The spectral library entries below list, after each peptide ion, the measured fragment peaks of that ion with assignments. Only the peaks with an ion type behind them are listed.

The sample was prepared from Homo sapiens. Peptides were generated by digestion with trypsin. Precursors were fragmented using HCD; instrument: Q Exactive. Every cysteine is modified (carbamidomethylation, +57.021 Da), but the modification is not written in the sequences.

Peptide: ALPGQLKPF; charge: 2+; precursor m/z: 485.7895
70.065 100 imm(P)
84.044 5 imm(Q-NH3)
84.081 5 imm(K-NH3)
86.096 90 imm(L/I)
101.071 15 imm(Q)
120.080 17 imm(F)
127.086 5 int(PG-CO)
155.081 18 int(PG)
157.133 79 a2
185.127 18 b2
186.087 23 int(GQ)
214.155 8 int(QL-CO)
242.149 7 int(QL)
242.185 19 int(LK)
263.138 73 y2
283.139 76 int(PGQ)
299.171 20 int(GQL)
385.212 8 y7-NH3++
391.233 13 y3
393.728 75 y7++
396.222 31 int(LPGQ)
504.315 7 y4
524.318 23 int(PGQLK)
689.396 26 y6
786.447 10 y7
Confidence in the match: almost certain

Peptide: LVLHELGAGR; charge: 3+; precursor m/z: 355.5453
84.044 5 imm(E-H2O)
86.097 100 imm(L/I)
110.071 44 imm(H)
112.087 5 imm(R-NH3)
175.119 23 y1
185.165 27 a2
360.199 20 y4
362.180 5 int(LHE-H2O)
370.194 42 y7++
380.191 9 int(LHE)
426.738 9 y8++
473.282 24 y5
584.309 9 y6-H2O
602.323 48 y6
739.376 14 y7
Confidence in the match: almost certain

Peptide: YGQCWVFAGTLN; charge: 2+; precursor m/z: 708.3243
101.071 20 imm(Q)
120.081 100 imm(F)
133.060 56 y1
136.075 41 imm(Y)
159.091 32 imm(W)
212.102 20 int(AGT-H2O)
229.118 13 y2-NH3
230.113 13 int(AGT)
246.143 29 y2
254.149 19 int(GTL-H2O)
272.160 10 int(GTL)
318.181 48 int(VFA)
343.197 9 int(AGTL)
349.151 12 b3
386.204 8 y4-H2O
446.185 19 int(CWV)
509.175 10 b4
622.309 7 y6
667.259 11 a5
695.256 7 b5
794.321 17 b6
941.384 11 b7
Confidence in the match: almost certain

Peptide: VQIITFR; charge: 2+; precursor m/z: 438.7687
72.081 100 imm(V)
84.045 19 imm(Q-NH3)
86.097 94 imm(L/I)
101.071 8 imm(Q)
120.080 48 imm(F)
175.118 18 y1
211.107 18 b2-NH3
228.133 32 b2
305.161 8 y2-NH3
322.187 11 y2
380.228 13 y6-H2O++
406.206 7 y3-NH3
423.234 15 y3
536.318 27 y4
631.387 6 y5-H2O
649.401 55 y5
760.431 12 y6-NH3
777.460 11 y6
Confidence in the match: almost certain

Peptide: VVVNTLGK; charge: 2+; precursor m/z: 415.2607
72.081 100 imm(V)
74.060 3 imm(T)
84.081 8 imm(K-NH3)
86.096 52 imm(L/I)
87.055 2 imm(N)
129.102 12 y1-H2O
130.086 7 y1-NH3
147.112 14 y1
171.148 69 a2
186.123 3 y2-H2O
187.107 2 y2-NH3
199.143 21 b2
201.122 4 y4-NH3++
204.133 12 y2
214.118 5 int(VN)
215.137 2 int(TL)
216.098 2 int(NT)
297.155 6 int(VNT-H2O)
315.165 11 int(VNT)
317.217 8 y3
418.263 6 y4
428.250 2 int(VNTL)
532.307 8 y5
631.375 29 y6
730.437 6 y7
Confidence in the match: almost certain